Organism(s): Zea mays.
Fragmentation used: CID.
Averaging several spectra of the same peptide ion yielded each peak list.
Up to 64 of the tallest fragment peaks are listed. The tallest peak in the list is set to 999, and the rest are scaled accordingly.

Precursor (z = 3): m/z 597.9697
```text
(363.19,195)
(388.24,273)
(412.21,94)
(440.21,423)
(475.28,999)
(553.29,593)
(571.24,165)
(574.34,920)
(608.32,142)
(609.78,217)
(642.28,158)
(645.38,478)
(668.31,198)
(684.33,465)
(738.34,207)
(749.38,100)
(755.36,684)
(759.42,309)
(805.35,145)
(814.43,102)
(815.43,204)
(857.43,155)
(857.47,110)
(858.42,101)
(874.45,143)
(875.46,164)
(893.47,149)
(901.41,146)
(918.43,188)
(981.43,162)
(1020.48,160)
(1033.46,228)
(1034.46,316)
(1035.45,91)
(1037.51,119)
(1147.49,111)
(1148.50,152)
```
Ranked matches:
1) LPDNIMAYDNAVSALGK - 99%
PTMs: none | Theoretical neutral mass: 1790.8873 Da
Peak annotations: {"388.24": "y4", "412.21": "a4", "440.21": "b4", "475.28": "y5", "553.29": "b5", "571.24": "int PDNIM", "574.34": "y6", "642.28": "int PDNIMA", "645.38": "y7", "668.31": "y13-17^2", "684.33": "b6", "738.34": "b7-17", "755.36": "b7", "759.42": "y8", "857.43": "y9-17", "858.42": "y9-17 iso1", "874.45": "y9", "901.41": "b8-17", "918.43": "b8", "1020.48": "y10-17", "1033.46": "b9", "1037.51": "y10", "1147.49": "b10", "1148.50": "b10 iso1"}